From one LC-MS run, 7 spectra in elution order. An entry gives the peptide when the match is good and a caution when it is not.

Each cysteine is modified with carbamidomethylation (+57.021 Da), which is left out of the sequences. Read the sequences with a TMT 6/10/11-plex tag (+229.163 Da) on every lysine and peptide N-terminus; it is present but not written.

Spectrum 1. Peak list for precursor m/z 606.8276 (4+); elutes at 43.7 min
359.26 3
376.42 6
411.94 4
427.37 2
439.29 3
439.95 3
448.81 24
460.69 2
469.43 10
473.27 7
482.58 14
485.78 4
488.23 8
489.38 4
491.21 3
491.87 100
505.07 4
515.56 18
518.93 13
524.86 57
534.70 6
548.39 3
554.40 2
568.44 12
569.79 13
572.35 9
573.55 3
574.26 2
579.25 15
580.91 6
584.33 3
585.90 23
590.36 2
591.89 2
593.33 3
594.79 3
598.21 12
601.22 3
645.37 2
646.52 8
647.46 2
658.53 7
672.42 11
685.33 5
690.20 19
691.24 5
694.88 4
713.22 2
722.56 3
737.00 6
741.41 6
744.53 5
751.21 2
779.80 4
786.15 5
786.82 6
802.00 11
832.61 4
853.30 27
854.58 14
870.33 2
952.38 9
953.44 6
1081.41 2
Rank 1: LLQTHDVVAHEVYSDEALR [99%]
PTMs: only the fixed ones
Precursor error: +6.8 ppm
Matched intensity: 61%
From protein: Peripheral plasma membrane protein CASK (CASK, O14936)
Peptide ends: one end was not made by the enzyme
Assigned peaks:
359.26 3 y3+
376.42 6 ?
411.94 4 ?
427.37 2 ?
439.29 3 ?
439.95 3 ?
448.81 24 b10+++
460.69 2 ?
469.43 10 b6++
473.27 7 ?
482.58 14 ?
485.78 4 ?
488.23 8 y4+
489.38 4 ?
491.21 3 ?
491.87 100 b11+++
505.07 4 ?
515.56 18 ?
518.93 13 b7++
524.86 57 b12+++
534.70 6 ?
548.39 3 ?
554.40 2 ?
568.44 12 b8++
569.79 13 ?
572.35 9 ?
573.55 3 ?
574.26 2 ?
579.25 15 b13+++
580.91 6 ?
584.33 3 b3+
585.90 23 ?
590.36 2 ?
591.89 2 ?
593.33 3 ?
594.79 3 ?
598.21 12 ?
601.22 3 ?
645.37 2 y11++
646.52 8 b15+++
647.46 2 ?
658.53 7 ?
672.42 11 b10++
685.33 5 b4+
690.20 19 y6+
691.24 5 y6+ M+1
694.88 4 ?
713.22 2 ?
722.56 3 ?
737.00 6 b11++
741.41 6 ?
744.53 5 ?
751.21 2 ?
779.80 4 ?
786.15 5 ?
786.82 6 ?
802.00 11 y14++
832.61 4 ?
853.30 27 y7+
854.58 14 ?
870.33 2 y15++
952.38 9 y8+
953.44 6 y8+ M+1
1081.41 2 y9+

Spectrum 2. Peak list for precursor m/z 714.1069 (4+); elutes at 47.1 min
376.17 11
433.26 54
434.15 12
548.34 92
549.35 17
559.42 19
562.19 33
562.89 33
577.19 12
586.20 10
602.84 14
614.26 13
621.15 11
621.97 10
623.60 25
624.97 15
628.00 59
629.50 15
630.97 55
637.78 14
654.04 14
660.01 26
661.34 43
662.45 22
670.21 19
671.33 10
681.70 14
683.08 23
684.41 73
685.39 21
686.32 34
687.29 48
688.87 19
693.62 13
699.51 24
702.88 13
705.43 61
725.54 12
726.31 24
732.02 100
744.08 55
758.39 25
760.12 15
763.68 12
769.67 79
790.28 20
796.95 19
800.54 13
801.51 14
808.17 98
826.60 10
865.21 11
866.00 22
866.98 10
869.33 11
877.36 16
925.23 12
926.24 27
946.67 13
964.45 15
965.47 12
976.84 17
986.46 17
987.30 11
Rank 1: LQN(+0.98)GDLDHMIPQHCSSELDGK [95%] or LQ(+0.98)NGDLDHMIPQHCSSELDGK [5%]
These differ only in where the modification sits.
PTMs: deamidation on N3
Precursor error: +5.1 ppm
Matched intensity: 44%
From protein: Metal cation symporter ZIP14 (SLC39A14, Q15043)
Assigned peaks (best match):
376.17 11 y1+
433.26 54 y2+
434.15 12 y2+ M+1
548.34 92 y3+
549.35 17 y3+ M+1
559.42 19 ?
562.19 33 b8++
562.89 33 ?
577.19 12 ?
586.20 10 b3+
602.84 14 ?
614.26 13 ?
621.15 11 ?
621.97 10 ?
623.60 25 ?
624.97 15 ?
628.00 59 b9++
629.50 15 ?
630.97 55 b14+++
637.78 14 ?
654.04 14 ?
660.01 26 ?
661.34 43 y4+
662.45 22 y4+ M+1
670.21 19 ?
671.33 10 ?
681.70 14 ?
683.08 23 ?
684.41 73 b10++
685.39 21 ?
686.32 34 ?
687.29 48 ?
688.87 19 ?
693.62 13 ?
699.51 24 ?
702.88 13 ?
705.43 61 ?
725.54 12 ?
726.31 24 ?
732.02 100 ?
744.08 55 y11++
758.39 25 b5+
760.12 15 ?
763.68 12 ?
769.67 79 b18+++
790.28 20 y5+
796.95 19 b12++
800.54 13 y12++
801.51 14 ?
808.17 98 ?
826.60 10 ?
865.21 11 ?
866.00 22 ?
866.98 10 ?
869.33 11 ?
877.36 16 y6+
925.23 12 ?
926.24 27 ?
946.67 13 ?
964.45 15 y7+
965.47 12 ?
976.84 17 ?
986.46 17 b7+
987.30 11 b7+ M+1

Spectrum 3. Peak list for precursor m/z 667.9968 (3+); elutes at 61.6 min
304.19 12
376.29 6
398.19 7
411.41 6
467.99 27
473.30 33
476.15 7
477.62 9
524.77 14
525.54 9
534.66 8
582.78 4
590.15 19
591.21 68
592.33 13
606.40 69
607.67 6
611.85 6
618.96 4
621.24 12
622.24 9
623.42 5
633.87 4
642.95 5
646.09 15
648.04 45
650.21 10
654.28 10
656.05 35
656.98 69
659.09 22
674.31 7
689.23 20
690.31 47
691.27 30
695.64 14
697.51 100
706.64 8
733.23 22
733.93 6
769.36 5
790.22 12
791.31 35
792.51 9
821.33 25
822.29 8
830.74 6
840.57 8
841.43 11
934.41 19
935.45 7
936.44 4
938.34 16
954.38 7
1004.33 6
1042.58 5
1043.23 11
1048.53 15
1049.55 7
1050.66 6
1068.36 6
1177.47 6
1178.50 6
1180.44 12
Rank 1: DTIDFLNYTVN(+0.98)GDER [95%]
PTMs: deamidation on N11
Precursor error: +7.8 ppm
Matched intensity: 56%
From protein: Epidermal growth factor receptor kinase substrate 8 (EPS8, Q12929)
Assigned peaks:
304.19 12 y2+
376.29 6 ?
398.19 7 ?
411.41 6 ?
467.99 27 ?
473.30 33 ?
476.15 7 y4+
477.62 9 y8++
524.77 14 b7++
525.54 9 ?
534.66 8 y9++
582.78 4 ?
590.15 19 ?
591.21 68 y5+
592.33 13 y5+ M+1
606.40 69 b8++
607.67 6 ?
611.85 6 ?
618.96 4 ?
621.24 12 ?
622.24 9 ?
623.42 5 ?
633.87 4 ?
642.95 5 ?
646.09 15 ?
648.04 45 b9-H2O++
650.21 10 ?
654.28 10 ?
656.05 35 ?
656.98 69 b9++
659.09 22 ?
674.31 7 b4+
689.23 20 ?
690.31 47 y6+
691.27 30 ?
695.64 14 ?
697.51 100 b10-H2O++
706.64 8 b10++
733.23 22 ?
733.93 6 ?
769.36 5 ?
790.22 12 ?
791.31 35 y7+
792.51 9 ?
821.33 25 b5+
822.29 8 b5+ M+1
830.74 6 ?
840.57 8 ?
841.43 11 ?
934.41 19 b6+
935.45 7 b6+ M+1
936.44 4 ?
938.34 16 ?
954.38 7 y8+
1004.33 6 ?
1042.58 5 ?
1043.23 11 ?
1048.53 15 b7+
1049.55 7 b7+ M+1
1050.66 6 ?
1068.36 6 y9+
1177.47 6 ?
1178.50 6 ?
1180.44 12 ?

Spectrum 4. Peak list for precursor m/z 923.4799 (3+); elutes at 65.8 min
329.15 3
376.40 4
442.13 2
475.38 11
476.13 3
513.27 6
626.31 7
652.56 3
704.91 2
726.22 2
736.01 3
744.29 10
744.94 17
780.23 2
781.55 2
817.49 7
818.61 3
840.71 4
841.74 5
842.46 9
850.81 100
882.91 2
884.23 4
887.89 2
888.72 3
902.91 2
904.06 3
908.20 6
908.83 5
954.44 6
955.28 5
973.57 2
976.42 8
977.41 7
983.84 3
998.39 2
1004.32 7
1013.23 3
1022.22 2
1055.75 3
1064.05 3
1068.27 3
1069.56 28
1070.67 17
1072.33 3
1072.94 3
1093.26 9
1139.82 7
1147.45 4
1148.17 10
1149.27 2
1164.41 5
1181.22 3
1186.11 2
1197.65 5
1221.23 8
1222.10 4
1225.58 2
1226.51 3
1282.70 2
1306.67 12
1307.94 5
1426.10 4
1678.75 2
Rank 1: VIAINVDDPDAANYNDINDVK with a sodium ion in place of a proton (+21.982 Da); the site is not settled [90%]
From protein: Inorganic pyrophosphatase (PPA1, Q15181)
Assigned peaks:
329.15 3 b1+
376.40 4 ?
442.13 2 b2+
475.38 11 y2+
476.13 3 ?
513.27 6 b3+
626.31 7 b4+
652.56 3 ?
704.91 2 ?
726.22 2 ?
736.01 3 ?
744.29 10 y11++
744.94 17 ?
780.23 2 ?
781.55 2 ?
817.49 7 y5+
818.61 3 y5+ M+1
840.71 4 ?
841.74 5 ?
842.46 9 ?
850.81 100 b14++ or y13++
882.91 2 ?
884.23 4 ?
887.89 2 ?
888.72 3 ?
902.91 2 ?
904.06 3 ?
908.20 6 ?
908.83 5 ?
954.44 6 ?
955.28 5 ?
973.57 2 ?
976.42 8 b16++
977.41 7 ?
983.84 3 ?
998.39 2 ?
1004.32 7 ?
1013.23 3 ?
1022.22 2 ?
1055.75 3 ?
1064.05 3 ?
1068.27 3 ?
1069.56 28 b8+
1070.67 17 b8+ M+1
1072.33 3 ?
1072.94 3 ?
1093.26 9 ?
1139.82 7 ?
1147.45 4 b19++
1148.17 10 ?
1149.27 2 ?
1164.41 5 ?
1181.22 3 ?
1186.11 2 ?
1197.65 5 ?
1221.23 8 ?
1222.10 4 ?
1225.58 2 ?
1226.51 3 ?
1282.70 2 ?
1306.67 12 ?
1307.94 5 ?
1426.10 4 ?
1678.75 2 ?

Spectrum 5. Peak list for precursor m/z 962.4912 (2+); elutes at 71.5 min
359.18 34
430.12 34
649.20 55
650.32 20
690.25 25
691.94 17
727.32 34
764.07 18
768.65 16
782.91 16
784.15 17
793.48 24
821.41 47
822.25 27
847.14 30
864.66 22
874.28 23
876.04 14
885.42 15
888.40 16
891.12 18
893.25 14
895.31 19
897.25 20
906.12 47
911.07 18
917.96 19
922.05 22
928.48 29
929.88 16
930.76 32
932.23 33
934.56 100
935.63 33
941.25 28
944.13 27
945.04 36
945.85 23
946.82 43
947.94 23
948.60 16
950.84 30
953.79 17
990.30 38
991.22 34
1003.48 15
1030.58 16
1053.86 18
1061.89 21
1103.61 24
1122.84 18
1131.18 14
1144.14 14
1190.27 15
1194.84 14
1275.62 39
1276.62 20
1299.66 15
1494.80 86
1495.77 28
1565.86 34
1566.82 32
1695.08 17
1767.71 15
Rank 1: EAPYMLPEDVFVER [99%]
PTMs: only the fixed ones
Precursor error: +1.4 ppm
Matched intensity: 43%
From protein: Protein EFR3 homolog B (EFR3B, Q9Y2G0)
Assigned peaks:
359.18 34 b1+
430.12 34 b2+
649.20 55 y5+
650.32 20 y5+ M+1
690.25 25 b4+
691.94 17 ?
727.32 34 ?
764.07 18 ?
768.65 16 ?
782.91 16 ?
784.15 17 ?
793.48 24 a5+
821.41 47 b5+
822.25 27 b5+ M+1
847.14 30 ?
864.66 22 ?
874.28 23 ?
876.04 14 ?
885.42 15 ?
888.40 16 ?
891.12 18 ?
893.25 14 y7+
895.31 19 ?
897.25 20 ?
906.12 47 ?
911.07 18 ?
917.96 19 ?
922.05 22 ?
928.48 29 ?
929.88 16 ?
930.76 32 ?
932.23 33 ?
934.56 100 b6+
935.63 33 b6+ M+1
941.25 28 ?
944.13 27 ?
945.04 36 ?
945.85 23 ?
946.82 43 ?
947.94 23 ?
948.60 16 ?
950.84 30 ?
953.79 17 parent-H2O++
990.30 38 y8+
991.22 34 ?
1003.48 15 ?
1030.58 16 ?
1053.86 18 ?
1061.89 21 ?
1103.61 24 y9+
1122.84 18 ?
1131.18 14 ?
1144.14 14 ?
1190.27 15 ?
1194.84 14 ?
1275.62 39 b9+
1276.62 20 b9+ M+1
1299.66 15 ?
1494.80 86 y12+
1495.77 28 y12+ M+1
1565.86 34 y13+
1566.82 32 y13+ M+1
1695.08 17 ?
1767.71 15 ?

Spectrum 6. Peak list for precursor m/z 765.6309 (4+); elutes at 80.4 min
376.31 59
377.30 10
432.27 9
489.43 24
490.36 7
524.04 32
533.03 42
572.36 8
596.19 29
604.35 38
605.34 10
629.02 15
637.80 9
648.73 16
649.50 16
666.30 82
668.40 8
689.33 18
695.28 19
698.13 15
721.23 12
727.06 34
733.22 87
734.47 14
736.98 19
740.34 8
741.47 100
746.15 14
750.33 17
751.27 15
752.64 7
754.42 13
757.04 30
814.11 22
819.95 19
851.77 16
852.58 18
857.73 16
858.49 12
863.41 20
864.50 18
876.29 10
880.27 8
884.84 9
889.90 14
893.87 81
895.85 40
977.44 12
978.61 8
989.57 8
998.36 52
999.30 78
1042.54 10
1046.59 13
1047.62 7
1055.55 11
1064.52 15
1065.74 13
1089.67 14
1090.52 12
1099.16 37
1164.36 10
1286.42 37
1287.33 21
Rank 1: LDEYLNSPLPDEIDENSMEDIK with a sodium ion in place of a proton (+21.982 Da) (unlocalised) [90%]
From protein: Chloride intracellular channel protein 4 (CLIC4, Q9Y696)
Assigned peaks:
376.31 59 y1+
377.30 10 y1+ M+1
432.27 9 ?
489.43 24 y2+
490.36 7 y2+ M+1
524.04 32 ?
533.03 42 ?
572.36 8 ?
596.19 29 ?
604.35 38 y3+
605.34 10 y3+ M+1
629.02 15 ?
637.80 9 ?
648.73 16 ?
649.50 16 ?
666.30 82 ?
668.40 8 ?
689.33 18 ?
695.28 19 ?
698.13 15 ?
721.23 12 ?
727.06 34 ?
733.22 87 y4+
734.47 14 ?
736.98 19 ?
740.34 8 ?
741.47 100 ?
746.15 14 ?
750.33 17 b4+
751.27 15 ?
752.64 7 ?
754.42 13 ?
757.04 30 ?
814.11 22 ?
819.95 19 ?
851.77 16 ?
852.58 18 ?
857.73 16 ?
858.49 12 ?
863.41 20 b5+
864.50 18 ?
876.29 10 b13++
880.27 8 ?
884.84 9 ?
889.90 14 ?
893.87 81 y13++
895.85 40 ?
977.44 12 b6+
978.61 8 b6+ M+1
989.57 8 ?
998.36 52 y15++ or b15++
999.30 78 ?
1042.54 10 ?
1046.59 13 ?
1047.62 7 ?
1055.55 11 ?
1064.52 15 b7+
1065.74 13 ?
1089.67 14 b17-H2O++
1090.52 12 ?
1099.16 37 y17++
1164.36 10 b18++
1286.42 37 b20++
1287.33 21 ?

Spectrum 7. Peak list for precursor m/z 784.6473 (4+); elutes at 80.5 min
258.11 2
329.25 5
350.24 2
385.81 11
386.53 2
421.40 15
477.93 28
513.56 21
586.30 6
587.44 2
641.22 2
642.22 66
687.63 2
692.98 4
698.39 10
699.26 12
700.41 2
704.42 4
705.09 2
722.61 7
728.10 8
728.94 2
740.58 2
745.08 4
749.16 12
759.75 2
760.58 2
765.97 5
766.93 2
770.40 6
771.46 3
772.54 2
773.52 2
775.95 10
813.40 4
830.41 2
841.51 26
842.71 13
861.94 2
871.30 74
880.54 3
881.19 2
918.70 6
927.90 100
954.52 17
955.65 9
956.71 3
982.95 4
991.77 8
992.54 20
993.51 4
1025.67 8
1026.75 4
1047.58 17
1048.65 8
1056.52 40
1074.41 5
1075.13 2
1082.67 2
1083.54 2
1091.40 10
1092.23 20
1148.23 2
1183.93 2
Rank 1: VEQIAAIAQELNELDYYDSHNVN(+0.98)TR [30%] or VEQIAAIAQELN(+0.98)ELDYYDSHNVNTR [30%] or VEQIAAIAQELNELDYYDSHN(+0.98)VNTR [20%] or VEQIAAIAQELNELDYYDSHNVNTR selected as M+1 [5%]
From protein: Alpha-actinin-4 (ACTN4, O43707)
Assigned peaks (best match):
258.11 2 ?
329.25 5 b1+
350.24 2 ?
385.81 11 b5++
386.53 2 ?
421.40 15 b6++
477.93 28 b7++
513.56 21 b8++
586.30 6 ?
587.44 2 ?
641.22 2 ?
642.22 66 b10++
687.63 2 ?
692.98 4 y11++
698.39 10 b11++ or y17-H2O+++
699.26 12 b4+
700.41 2 b4+ M+1
704.42 4 y17+++
705.09 2 ?
722.61 7 ?
728.10 8 y18+++
728.94 2 ?
740.58 2 ?
745.08 4 ?
749.16 12 y12++
759.75 2 ?
760.58 2 ?
765.97 5 ?
766.93 2 ?
770.40 6 b5+
771.46 3 b5+ M+1
772.54 2 ?
773.52 2 ?
775.95 10 ?
813.40 4 ?
830.41 2 ?
841.51 26 b6+
842.71 13 ?
861.94 2 y14-H2O++
871.30 74 y14++
880.54 3 ?
881.19 2 ?
918.70 6 ?
927.90 100 y15++
954.52 17 b7+
955.65 9 b7+ M+1
956.71 3 ?
982.95 4 y16-H2O++
991.77 8 y16++
992.54 20 ?
993.51 4 ?
1025.67 8 b8+
1026.75 4 b8+ M+1
1047.58 17 ?
1048.65 8 ?
1056.52 40 ?
1074.41 5 ?
1075.13 2 ?
1082.67 2 ?
1083.54 2 ?
1091.40 10 y18++
1092.23 20 ?
1148.23 2 y19++
1183.93 2 ?

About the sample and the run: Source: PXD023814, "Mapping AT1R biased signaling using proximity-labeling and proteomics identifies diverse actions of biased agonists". The sample under study is from Homo sapiens. Recorded for this sample: material: cells (streptavidin-enriched proximity-labeled proteins); genotype: doxycycline-inducible AT1R-APEX overexpression; extract: biotin-streptavidin enrichment; method: TMT multiplexed labeling, Orbitrap. The peptides result from digestion with trypsin. Ions fragmented via CID. Expect fragment mass errors of up to 0.5 m/z.